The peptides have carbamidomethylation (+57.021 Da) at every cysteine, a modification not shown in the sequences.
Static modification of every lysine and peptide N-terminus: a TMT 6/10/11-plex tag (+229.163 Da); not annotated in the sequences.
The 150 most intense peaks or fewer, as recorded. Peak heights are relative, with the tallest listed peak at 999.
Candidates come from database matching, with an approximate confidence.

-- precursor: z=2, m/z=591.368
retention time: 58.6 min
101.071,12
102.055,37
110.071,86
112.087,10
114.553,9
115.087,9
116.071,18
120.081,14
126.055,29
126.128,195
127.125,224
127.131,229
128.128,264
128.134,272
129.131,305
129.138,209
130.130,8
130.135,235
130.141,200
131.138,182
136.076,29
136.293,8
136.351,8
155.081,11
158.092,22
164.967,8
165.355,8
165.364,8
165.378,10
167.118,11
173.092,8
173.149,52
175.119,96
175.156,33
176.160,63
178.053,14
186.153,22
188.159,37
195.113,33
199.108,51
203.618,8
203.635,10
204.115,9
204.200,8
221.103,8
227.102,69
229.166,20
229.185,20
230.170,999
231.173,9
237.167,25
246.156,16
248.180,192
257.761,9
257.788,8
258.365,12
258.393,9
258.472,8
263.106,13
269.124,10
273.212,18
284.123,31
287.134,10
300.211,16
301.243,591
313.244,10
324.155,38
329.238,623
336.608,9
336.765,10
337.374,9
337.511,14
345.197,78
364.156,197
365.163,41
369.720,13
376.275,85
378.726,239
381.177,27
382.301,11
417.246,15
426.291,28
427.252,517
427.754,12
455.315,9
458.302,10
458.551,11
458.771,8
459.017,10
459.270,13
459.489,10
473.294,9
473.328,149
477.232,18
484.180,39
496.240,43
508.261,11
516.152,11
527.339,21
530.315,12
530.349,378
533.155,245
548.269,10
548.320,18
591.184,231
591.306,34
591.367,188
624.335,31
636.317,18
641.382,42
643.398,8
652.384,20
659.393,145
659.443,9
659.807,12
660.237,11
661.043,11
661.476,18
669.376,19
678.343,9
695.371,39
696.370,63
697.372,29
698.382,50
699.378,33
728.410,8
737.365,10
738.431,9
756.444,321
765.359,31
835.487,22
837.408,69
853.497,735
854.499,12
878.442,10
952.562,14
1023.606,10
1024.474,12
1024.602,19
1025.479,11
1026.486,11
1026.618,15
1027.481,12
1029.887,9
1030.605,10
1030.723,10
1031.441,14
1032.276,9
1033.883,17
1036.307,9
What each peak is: 230.170 whole tag | 853.497 y6+ | 329.238 b1+ | 301.243 a1+ | 427.252 y6++ | 530.349 y3+ | 756.444 y5+ | 129.131 tag reporter | 128.134 tag reporter | 128.128 tag reporter | 378.726 y5++ | 130.135 tag reporter | 127.131 tag reporter | 127.125 tag reporter | 129.138 tag reporter | 130.141 tag reporter | 126.128 tag reporter | 591.367 precursor++ | 131.138 tag reporter | 473.328 y2+ | 659.393 y4+ | 376.275 y1+ | 227.102 internal PE | 199.108 internal PE-CO | 641.382 y4-H2O+ | 324.155 internal PPE | 102.055 immonium E | 195.113 internal PP | 284.123 internal PEG | 426.291 b2+ | 381.177 internal PPEG | 835.487 y6-H2O+ | 652.384 b4+ | 369.720 y5-H2O++ | 854.499 y6+ M+1 | 427.754 y6++ M+1 | 155.081 internal GP | 167.118 internal PP-CO | 231.173 whole tag M+1 | 738.431 y5-H2O+ | 455.315 y2-H2O+ | 130.130 tag reporter
Interpretation: VPPEGPK
Posterior probability: 99%
Modified residues: only the fixed ones
Chemical formula: C49[13C]8H94N10[15N]2O14
Calculated mass: 1180.7222 Da
Explained intensity: 73%
Backbone bonds with an ion: 6 of 6
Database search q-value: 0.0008
Protein: BAG family molecular chaperone regulator 3 (Bag3, Q9JLV1)
Residues: 56-62
Residues whose order the peaks leave open: none

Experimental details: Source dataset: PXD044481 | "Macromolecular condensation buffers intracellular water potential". The origin of the sample is Mus musculus. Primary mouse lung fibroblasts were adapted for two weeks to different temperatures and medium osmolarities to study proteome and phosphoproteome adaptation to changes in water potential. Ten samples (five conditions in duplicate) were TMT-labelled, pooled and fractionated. Sample conditions: material: primary lung fibroblasts; tmt channels: control, hypoosmotic, hyperosmotic, low temperature, high temperature (duplicates) mixed in one run. Proteolysis: trypsin. Setup: Q Exactive, HCD.